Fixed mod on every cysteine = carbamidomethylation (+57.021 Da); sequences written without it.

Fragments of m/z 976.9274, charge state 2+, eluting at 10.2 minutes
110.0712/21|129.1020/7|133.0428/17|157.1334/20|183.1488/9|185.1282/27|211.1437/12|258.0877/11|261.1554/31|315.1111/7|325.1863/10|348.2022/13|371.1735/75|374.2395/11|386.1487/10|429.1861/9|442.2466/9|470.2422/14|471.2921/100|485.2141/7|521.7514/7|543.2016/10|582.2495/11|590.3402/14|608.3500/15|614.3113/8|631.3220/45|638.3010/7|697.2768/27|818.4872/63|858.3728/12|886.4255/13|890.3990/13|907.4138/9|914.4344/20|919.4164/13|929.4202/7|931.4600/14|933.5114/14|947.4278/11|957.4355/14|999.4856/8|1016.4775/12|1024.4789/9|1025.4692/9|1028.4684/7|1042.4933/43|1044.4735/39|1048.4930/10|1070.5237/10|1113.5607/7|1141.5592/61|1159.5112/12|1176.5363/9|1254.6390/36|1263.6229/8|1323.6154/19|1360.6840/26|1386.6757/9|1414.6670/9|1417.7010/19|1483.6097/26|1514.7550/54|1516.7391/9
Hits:
1) CPLVCFQECQPCQVK (98%)
Monoisotopic mass: 1951.8413 Da; Precursor mass error: -0.5 ppm; Explained intensity: 19%; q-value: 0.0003; Observed mass: 1951.840 Da; Order not shown by the fragments: C1-P2, C5-E8, C9-Q10, P11-C12, Q13-K15
Annotated peaks:
* 374.2395 = y3
* 631.3220 = y5
* 919.4164 = y7
* 1483.6097 = y11
* 258.0877 = b2
* 371.1735 = b3
* 470.2422 = b4
* 129.1020 = y1-H2O
* 133.0428 = a1
* 442.2466 = a4

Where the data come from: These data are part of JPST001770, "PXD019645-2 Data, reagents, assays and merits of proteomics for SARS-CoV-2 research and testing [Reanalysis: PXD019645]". Protease: trypsin. Run on Orbitrap Fusion Lumos.